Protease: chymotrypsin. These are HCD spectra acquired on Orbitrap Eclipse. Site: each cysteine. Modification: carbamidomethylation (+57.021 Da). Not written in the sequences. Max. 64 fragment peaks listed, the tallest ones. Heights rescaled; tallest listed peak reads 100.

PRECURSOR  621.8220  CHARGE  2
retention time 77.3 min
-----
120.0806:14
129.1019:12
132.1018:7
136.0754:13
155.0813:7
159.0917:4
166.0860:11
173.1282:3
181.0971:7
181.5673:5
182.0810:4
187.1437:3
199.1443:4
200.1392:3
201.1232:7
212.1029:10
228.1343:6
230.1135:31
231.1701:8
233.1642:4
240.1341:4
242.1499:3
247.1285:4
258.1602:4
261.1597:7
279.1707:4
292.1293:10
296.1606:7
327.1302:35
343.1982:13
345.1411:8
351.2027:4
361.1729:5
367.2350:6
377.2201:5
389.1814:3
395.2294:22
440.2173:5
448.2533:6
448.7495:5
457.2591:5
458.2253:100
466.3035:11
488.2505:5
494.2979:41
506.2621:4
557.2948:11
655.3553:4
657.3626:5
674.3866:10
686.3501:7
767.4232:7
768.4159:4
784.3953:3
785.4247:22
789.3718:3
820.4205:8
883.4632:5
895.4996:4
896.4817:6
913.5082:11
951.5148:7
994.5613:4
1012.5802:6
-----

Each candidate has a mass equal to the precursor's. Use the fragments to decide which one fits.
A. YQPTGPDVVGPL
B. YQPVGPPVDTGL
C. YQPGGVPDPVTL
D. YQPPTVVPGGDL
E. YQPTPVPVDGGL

Option D. How many b and y ions does each candidate match? 4 for A, 5 for B, 4 for C, 10 for D and 7 for E.

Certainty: 99%
Peak assignments: 132.1018 -> y1 +L; 247.1285 -> y2 +D; 361.1729 -> y4 +GG; 458.2253 -> y5 +P; 557.2948 -> y6 +V; 951.5148 -> y10; 292.1293 -> b2 +YQ; 389.1814 -> b3 +P; 686.3501 -> b6 +PTV; 785.4247 -> b7 +V; 440.2173 -> y5-H2O; 212.1029 -> internal PGG; 296.1606 -> internal PPT; 327.1302 -> internal PGGD; 395.2294 -> internal PPTV; 494.2979 -> internal PPTVV; 136.0754 -> imm(Y)